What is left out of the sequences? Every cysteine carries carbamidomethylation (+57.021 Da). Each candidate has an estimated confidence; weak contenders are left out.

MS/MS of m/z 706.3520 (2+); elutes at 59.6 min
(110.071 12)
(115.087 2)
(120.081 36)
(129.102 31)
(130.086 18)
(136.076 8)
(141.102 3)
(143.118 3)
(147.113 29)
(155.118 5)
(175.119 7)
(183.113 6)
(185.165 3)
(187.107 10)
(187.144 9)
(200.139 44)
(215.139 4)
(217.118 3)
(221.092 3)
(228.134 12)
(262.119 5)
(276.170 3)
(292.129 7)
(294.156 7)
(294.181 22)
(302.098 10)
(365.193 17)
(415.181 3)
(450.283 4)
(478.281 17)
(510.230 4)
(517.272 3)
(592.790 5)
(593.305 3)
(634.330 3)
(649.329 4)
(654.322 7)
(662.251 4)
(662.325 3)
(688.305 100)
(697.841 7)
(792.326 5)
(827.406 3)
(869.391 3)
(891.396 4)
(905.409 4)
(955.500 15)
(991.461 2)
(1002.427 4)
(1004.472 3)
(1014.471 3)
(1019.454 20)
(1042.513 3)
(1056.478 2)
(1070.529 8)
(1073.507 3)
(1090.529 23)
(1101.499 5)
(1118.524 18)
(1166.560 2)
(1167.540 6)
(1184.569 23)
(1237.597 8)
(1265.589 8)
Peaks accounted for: y1 +K (147.11), y2 +F (294.18), y7 (955.50), y8 +D (1070.53), y9 +N (1184.57), y9^2 (592.79), y10^2 +L (649.33), b2 +NL (228.13), b7 (905.41), b8 +N (1019.45), b8^2 (510.23), b9 +V (1118.52), b10 +F (1265.59), y1-18 (129.10), y1-17 (130.09), y2-18 (276.17), y9-18 (1166.56), y9-17 (1167.54), b8-17 (1002.43), b9-17 (1101.50), a2 (200.14), a8 (991.46), a9 (1090.53), a10 (1237.60), precursor-17^2 (697.84), immonium F (120.08), immonium Y (136.08)
Proposed sequence: NLNDYRENVFK (confidence 99%)
Modified residues: none | Precursor mass error: +0.2 ppm | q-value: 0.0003 | Protein match: Acidic leucine-rich nuclear phosphoprotein 32 family member A (ANP32A, P51122) | Protein positions: 127-137 | Precursor neutral mass: 1410.689 Da | Cleavage: one end was not made by the enzyme | Residues whose order the peaks leave open: Y5-E7

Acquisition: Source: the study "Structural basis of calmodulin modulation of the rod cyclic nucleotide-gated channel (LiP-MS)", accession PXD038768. Sample origin: Bos taurus. Recorded for this sample: material: rod outer segment membranes. Cleavage enzyme: trypsin. Data were collected with HCD fragmentation on Orbitrap Exploris 480.